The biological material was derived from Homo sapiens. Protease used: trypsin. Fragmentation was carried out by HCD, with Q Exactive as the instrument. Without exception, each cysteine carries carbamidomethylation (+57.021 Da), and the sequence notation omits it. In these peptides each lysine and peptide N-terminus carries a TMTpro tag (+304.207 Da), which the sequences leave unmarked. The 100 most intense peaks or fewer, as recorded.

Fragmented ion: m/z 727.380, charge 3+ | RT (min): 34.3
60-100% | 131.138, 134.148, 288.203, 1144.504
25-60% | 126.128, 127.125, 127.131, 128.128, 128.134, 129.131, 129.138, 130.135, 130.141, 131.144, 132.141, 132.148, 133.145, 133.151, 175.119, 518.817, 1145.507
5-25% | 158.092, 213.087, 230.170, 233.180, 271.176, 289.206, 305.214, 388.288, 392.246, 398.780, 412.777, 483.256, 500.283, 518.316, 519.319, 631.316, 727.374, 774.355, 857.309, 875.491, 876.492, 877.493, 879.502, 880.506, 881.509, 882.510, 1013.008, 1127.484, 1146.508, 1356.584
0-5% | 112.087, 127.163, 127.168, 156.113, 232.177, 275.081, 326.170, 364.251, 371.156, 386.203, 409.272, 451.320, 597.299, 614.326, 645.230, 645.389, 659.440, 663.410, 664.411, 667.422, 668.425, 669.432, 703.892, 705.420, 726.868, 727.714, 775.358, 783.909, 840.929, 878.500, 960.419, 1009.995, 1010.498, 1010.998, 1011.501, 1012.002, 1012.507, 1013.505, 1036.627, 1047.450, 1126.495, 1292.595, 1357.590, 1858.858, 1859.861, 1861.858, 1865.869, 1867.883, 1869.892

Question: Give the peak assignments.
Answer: [(175.119, "y1 +R"), (288.203, "y2 +L"), (500.283, "y4 +PD"), (614.326, "y5 +N"), (774.355, "y6 +C"), (960.419, "y8 +GE"), (1047.450, "y9 +S"), (1144.504, "y10 +P"), (1356.584, "y12 +PD"), (392.246, "b1 +S"), (412.777, "b2²⁺ +K"), (1036.627, "b4 +PD"), (518.817, "b4²⁺"), (703.892, "b8²⁺"), (783.909, "b9²⁺ +C"), (840.929, "b10²⁺ +N"), (158.092, "y1-NH3"), (271.176, "y2-NH3"), (386.203, "y3-NH3"), (483.256, "y4-NH3"), (597.299, "y5-NH3"), (1126.495, "y10-H2O"), (1127.484, "y10-NH3"), (364.251, "a1"), (213.087, "int PD"), (275.081, "int CN"), (326.170, "int PDL"), (371.156, "int PSGE"), (645.230, "int PSGECN"), (645.389, "int KPD"), (112.087, "R-NH3 immonium"), (305.214, "whole tag"), (126.128, "tag reporter"), (127.125, "tag reporter"), (127.131, "tag reporter"), (128.128, "tag reporter"), (128.134, "tag reporter"), (129.131, "tag reporter"), (129.138, "tag reporter"), (130.135, "tag reporter"), (130.141, "tag reporter"), (131.138, "tag reporter"), (131.144, "tag reporter"), (132.141, "tag reporter"), (132.148, "tag reporter"), (133.145, "tag reporter"), (133.151, "tag reporter"), (134.148, "tag reporter"), (289.206, "y2 M+1"), (519.319, "b4²⁺ M+1"), (775.358, "y6 M+1"), (1145.507, "y10 M+1"), (1146.508, "y10 M+2"), (1357.590, "y12 M+1")]

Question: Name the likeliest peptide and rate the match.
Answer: SKPDPSGECNPDLR
Confidence: 99%

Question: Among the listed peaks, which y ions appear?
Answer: y1, y2, y4, y5, y6, y8, y9, y10 and y12.